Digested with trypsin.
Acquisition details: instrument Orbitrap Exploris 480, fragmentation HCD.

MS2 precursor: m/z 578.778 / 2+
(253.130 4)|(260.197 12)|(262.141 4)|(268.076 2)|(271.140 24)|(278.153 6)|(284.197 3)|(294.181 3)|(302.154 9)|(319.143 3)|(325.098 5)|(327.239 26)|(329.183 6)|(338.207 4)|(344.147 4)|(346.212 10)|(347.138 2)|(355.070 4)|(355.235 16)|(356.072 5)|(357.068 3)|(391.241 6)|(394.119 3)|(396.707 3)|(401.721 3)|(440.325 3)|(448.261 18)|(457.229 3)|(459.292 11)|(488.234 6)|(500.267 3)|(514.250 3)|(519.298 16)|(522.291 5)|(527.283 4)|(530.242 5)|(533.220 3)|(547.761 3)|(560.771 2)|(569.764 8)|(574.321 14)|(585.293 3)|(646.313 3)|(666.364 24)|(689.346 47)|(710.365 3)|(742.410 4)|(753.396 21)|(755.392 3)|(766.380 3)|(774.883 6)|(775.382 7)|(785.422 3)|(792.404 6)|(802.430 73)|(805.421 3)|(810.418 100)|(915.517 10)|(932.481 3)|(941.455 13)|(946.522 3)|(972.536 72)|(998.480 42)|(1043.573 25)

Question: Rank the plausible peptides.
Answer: GTGMGSFAGMLK (99%)

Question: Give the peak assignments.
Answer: 260.197 -> y2+ | 302.154 -> int(GML) | 319.143 -> a4+ | 347.138 -> b4+ | 391.241 -> y3+ | 396.707 -> y8-H2O++ | 448.261 -> y4+ | 519.298 -> y5+ | 666.364 -> y6+ | 753.396 -> y7+ | 792.404 -> y8-H2O+ | 810.418 -> y8+ | 941.455 -> y9+ | 998.480 -> y10+

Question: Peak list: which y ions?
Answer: y2, y3, y4, y5, y6, y7, y8, y9 and y10.

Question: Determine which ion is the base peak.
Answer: It is y8+ at m/z 810.418: the last 8 residues (GSFAGMLK), charge 1+.

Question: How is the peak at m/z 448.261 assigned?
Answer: Identity of m/z 448.261: y4+ - the last 4 residues (GMLK), charge 1+.